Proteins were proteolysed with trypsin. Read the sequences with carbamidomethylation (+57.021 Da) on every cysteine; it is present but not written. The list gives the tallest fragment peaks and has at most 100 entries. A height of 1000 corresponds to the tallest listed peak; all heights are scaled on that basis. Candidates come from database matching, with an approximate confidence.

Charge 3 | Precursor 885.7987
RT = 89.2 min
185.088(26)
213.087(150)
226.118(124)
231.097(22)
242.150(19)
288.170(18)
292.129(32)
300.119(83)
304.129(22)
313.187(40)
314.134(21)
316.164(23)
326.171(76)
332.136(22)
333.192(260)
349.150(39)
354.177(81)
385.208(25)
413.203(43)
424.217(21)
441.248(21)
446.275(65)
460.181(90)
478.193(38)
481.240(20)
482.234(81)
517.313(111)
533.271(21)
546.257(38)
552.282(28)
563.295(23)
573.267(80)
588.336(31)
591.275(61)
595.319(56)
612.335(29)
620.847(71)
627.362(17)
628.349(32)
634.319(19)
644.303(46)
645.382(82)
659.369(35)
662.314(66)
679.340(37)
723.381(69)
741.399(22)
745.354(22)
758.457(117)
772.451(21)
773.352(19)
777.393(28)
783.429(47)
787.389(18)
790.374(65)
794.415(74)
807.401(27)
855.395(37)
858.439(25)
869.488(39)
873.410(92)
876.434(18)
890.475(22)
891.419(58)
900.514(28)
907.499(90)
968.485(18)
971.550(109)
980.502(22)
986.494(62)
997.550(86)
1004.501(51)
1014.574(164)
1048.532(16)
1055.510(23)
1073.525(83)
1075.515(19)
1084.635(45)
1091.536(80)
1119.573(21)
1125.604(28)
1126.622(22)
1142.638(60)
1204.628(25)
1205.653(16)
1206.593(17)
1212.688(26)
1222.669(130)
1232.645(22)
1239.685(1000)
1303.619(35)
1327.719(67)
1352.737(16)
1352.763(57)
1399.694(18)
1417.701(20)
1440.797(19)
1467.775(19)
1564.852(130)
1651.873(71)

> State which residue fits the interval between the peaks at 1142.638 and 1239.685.
Gap: 97.047 | Match: proline (P) | Residue mass: 97.053

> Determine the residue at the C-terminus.
K = lysine.

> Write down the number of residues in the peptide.
It has 23 residues.

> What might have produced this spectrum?
EGYQLAQTLSPDLPQQQLQAIWK
Assignment confidence: near certain, 99%
Other candidates: -

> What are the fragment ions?
| m/z | ion |
|---|---|
| 333.192 | y(2) +WK |
| 446.275 | y(3) +I |
| 517.313 | y(4) +A |
| 758.457 | y(6) +LQ |
| 1014.574 | y(8) +QQ |
| 1142.638 | y(9) +Q |
| 1239.685 | y(10) +P |
| 1352.763 | y(11) +L |
| 1467.775 | y(12) +D |
| 1564.852 | y(13) +P |
| 1651.873 | y(14) +S |
| 997.550 | y(17)^2 +QTL |
| 478.193 | b(4) |
| 591.275 | b(5) +L |
| 662.314 | b(6) +A |
| 790.374 | b(7) +Q |
| 891.419 | b(8) +T |
| 1004.501 | b(9) +L |
| 1091.536 | b(10) +S |
| 1303.619 | b(12) +PD |
| 316.164 | y(2)-NH3 |
| 628.349 | y(5)-NH3 |
| 869.488 | y(7)-NH3 |
| 1125.604 | y(9)-NH3 |
| 1222.669 | y(10)-NH3 |
| 460.181 | b(4)-H2O |
| 573.267 | b(5)-H2O |
| 644.303 | b(6)-H2O |
| 773.352 | b(7)-NH3 |
| 873.410 | b(8)-H2O |
| 986.494 | b(9)-H2O |
| 1073.525 | b(10)-H2O |
| 634.319 | a(6) |
| 213.087 | int. PD |
| 226.118 | int. PQ |
| 242.150 | int. QL |
| 292.129 | int. YQ |
| 300.119 | int. SPD |
| 313.187 | int. QLA |
| 326.171 | int. PDL |
| 349.150 | int. GYQ |
| 354.177 | int. PQQ |
| 413.203 | int. LSPD |
| 441.248 | int. QLAQ |
| 482.234 | int. PQQQ |
| 595.319 | int. PQQQL |
| 679.340 | int. PDLPQQ |
| 723.381 | int. PQQQLQ |

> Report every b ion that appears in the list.
b4, b5, b6, b7, b8, b9, b10 and b12.